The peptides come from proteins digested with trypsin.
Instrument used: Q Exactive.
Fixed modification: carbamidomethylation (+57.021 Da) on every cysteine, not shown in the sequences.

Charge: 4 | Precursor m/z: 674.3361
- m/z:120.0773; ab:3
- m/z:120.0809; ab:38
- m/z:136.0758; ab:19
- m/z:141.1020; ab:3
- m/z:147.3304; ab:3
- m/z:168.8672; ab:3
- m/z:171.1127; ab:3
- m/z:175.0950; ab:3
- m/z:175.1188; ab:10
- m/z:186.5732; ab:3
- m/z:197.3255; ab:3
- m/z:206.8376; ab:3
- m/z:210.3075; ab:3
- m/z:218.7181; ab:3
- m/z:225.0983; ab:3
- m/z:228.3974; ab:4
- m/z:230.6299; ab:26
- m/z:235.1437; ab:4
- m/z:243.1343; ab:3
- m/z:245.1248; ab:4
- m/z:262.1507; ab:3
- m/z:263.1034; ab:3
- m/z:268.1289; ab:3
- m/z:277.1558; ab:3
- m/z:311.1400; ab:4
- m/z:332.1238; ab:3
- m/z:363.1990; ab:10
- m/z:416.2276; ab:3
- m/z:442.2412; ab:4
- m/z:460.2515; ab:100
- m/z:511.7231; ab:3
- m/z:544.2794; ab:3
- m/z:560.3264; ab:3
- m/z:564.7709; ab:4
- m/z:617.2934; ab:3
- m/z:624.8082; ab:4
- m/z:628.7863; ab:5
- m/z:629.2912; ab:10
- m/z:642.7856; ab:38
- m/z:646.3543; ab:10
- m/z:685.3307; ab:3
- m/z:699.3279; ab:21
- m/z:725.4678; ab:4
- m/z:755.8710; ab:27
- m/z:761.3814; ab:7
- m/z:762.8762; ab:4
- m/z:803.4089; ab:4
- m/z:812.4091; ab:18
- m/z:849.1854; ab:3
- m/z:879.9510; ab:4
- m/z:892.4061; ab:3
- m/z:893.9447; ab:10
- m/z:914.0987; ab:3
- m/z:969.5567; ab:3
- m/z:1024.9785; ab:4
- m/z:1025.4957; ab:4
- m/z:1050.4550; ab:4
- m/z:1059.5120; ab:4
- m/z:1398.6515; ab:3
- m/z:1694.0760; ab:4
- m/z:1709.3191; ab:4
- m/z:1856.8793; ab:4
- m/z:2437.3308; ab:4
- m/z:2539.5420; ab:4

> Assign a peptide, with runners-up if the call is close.
  YVSHFETEGPHILLYFDSVPTSR [99%]

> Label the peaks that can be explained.
y4+ at 460.2515; Imm-F at 120.0809; b11++ at 642.7856; b13++ at 755.8710; y4++ at 230.6299; b12++ at 699.3279; Imm-Y at 136.0758; b14++ at 812.4091; y3+ at 363.1990; b15++ at 893.9447; y6+ at 646.3543; y1+ at 175.1188; y7+ at 761.3814; a2+ at 235.1437; b14-H2O++ at 803.4089; b9+ at 1050.4550; y4-H2O+ at 442.2412; b18-H2O++ at 1059.5120; b2-H2O+ at 245.1248; int(YF) at 311.1400; int(FD) at 263.1034; y2+ at 262.1507; int(SH) at 225.0983; int(LY) at 277.1558